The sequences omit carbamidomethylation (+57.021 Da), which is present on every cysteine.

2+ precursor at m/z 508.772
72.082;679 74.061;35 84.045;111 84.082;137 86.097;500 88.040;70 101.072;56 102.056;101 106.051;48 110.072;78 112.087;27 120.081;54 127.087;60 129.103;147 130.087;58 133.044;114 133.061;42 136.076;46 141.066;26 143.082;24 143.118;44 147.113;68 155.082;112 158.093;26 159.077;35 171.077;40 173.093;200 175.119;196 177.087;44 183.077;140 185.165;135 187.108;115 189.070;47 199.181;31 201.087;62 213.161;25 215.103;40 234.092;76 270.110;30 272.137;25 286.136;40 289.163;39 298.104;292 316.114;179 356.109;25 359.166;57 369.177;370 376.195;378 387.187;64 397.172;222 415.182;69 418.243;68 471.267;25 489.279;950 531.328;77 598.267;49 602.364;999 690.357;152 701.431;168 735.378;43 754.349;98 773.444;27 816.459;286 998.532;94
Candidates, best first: {"EADVIISNR": "confident"}
Modified residues: none
Theoretical neutral mass: 1015.5298 Da
Share of listed intensity explained: 71%
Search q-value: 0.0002
Observed mass: 1015.529 Da
Residues the ladder does not order: E1-A2
Annotated peaks: 72.08 V immonium, 84.05 E-H2O immonium, 86.10 L/I immonium, 88.04 D immonium, 102.06 a1, 112.09 R-NH3 immonium, 158.09 y1-NH3, 173.09 a2, 175.12 y1, 183.08 b2-H2O, 185.17 int VI-CO, 187.11 int DV-CO, 201.09 b2, 213.16 int VI, 215.10 int DV, 272.14 y2-NH3, 289.16 y2, 298.10 b3-H2O, 316.11 b3, 359.17 y3-NH3, 376.20 y3, 387.19 a4, 397.17 b4-H2O, 415.18 b4, 471.27 y4-H2O, 489.28 y4, 602.36 y5, 701.43 y6, 816.46 y7

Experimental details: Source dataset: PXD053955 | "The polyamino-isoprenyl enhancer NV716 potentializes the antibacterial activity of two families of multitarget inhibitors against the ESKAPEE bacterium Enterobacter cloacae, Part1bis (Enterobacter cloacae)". The biological source of the sample is Enterobacter cloacae. Experimental condition: strain: ATCC 23355; material: cell lysate; extract: streptavidin enrichment of click-labelled proteins. Digestion enzyme: trypsin. Spectra were acquired on Q Exactive Plus. The peak lists were processed by MaxQuant, which moves fragments of known charge to their 1+ m/z.